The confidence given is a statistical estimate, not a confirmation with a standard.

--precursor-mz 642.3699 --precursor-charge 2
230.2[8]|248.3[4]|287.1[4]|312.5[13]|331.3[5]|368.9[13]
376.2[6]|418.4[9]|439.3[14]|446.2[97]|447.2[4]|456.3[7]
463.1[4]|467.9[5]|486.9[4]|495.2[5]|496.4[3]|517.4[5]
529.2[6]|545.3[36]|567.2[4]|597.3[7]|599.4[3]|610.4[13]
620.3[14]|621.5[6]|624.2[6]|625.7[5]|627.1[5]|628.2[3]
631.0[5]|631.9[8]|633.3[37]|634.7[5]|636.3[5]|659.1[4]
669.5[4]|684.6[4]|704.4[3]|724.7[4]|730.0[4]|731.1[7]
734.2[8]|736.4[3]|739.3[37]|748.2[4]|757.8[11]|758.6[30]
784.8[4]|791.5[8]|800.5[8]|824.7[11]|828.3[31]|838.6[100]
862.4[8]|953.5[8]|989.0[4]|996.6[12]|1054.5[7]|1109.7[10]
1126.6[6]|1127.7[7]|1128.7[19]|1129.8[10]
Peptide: [+229.1629]-TDVPWPAIR (high, 99%)
Calculated monoisotopic mass: 1282.7237 Da | Source protein: Dynein heavy chain, cytoplasmic (PAPYR_1884, A0ABQ8UVI2) | Organism: Paratrimastix pyriformis | Order not fixed by the main ion series: P4-W5, P6-A7
Assigned peaks: 456.3 y4; 739.3 y6; 838.6 y7; 953.5 y8; 331.3 b1; 446.2 b2; 545.3 b3; 828.3 b5; 996.6 b7; 1109.7 b8; 439.3 y4-NH3; 418.4 a2; 800.5 a5; 633.3 precursor-H2O 2+; 447.2 b2 iso1

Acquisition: The origin of the sample is Paratrimastix pyriformis. Conditions of this sample: material: cells; tmt channels: differential centrifugation subcellular fractions (LOPIT). The digestion used trypsin. Instrument: Orbitrap Fusion, CID. Low-resolution MS/MS; allow 0.5 m/z on fragment masses.